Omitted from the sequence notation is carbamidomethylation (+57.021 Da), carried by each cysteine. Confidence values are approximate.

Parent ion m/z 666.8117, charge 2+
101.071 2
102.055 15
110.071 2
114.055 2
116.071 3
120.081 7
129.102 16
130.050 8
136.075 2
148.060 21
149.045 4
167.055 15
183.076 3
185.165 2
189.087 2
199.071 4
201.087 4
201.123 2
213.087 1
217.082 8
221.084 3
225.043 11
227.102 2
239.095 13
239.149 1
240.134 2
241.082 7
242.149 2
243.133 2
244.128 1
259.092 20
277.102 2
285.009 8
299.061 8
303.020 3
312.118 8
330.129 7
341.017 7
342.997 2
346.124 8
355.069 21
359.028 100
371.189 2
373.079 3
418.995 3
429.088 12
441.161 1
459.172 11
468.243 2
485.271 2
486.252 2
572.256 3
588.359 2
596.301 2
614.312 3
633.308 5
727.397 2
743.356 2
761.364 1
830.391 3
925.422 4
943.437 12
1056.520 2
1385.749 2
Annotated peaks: 148.060 y(1), 277.102 y(2), 633.308 y(5), 761.364 y(6), 114.055 b(1), 201.087 b(2), 330.129 b(3), 459.172 b(4), 572.256 b(5), 943.437 b(8), 1056.520 b(9), 130.050 y(1)-H2O, 259.092 y(2)-H2O, 743.356 y(6)-H2O, 183.076 b(2)-H2O, 312.118 b(3)-H2O, 441.161 b(4)-H2O, 925.422 b(8)-H2O, 346.124 int(SEE), 485.271 int(LQKD), 486.252 int(KDLE), 101.071 immonium Q, 102.055 immonium E
Assignment: [Acetyl]-ASEELQKDLEE
ID confidence: 99%
Theoretical neutral mass: 1331.6093 Da | Error: -0.3 ppm | Explained intensity: 33% | Cleavages seen: 9 of 10 | Protein: Calcyclin-binding protein (CACYBP, Q9HB71) | Residues: 2-12 | Neutral mass: 1331.609 Da | Order not shown by the fragments: K7-D8

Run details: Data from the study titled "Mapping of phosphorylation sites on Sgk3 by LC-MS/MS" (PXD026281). Organism: Homo sapiens. For digestion, Glu-C was used. Spectra from Q Exactive. The peak lists were processed by MaxQuant, which moves fragments of known charge to their 1+ m/z.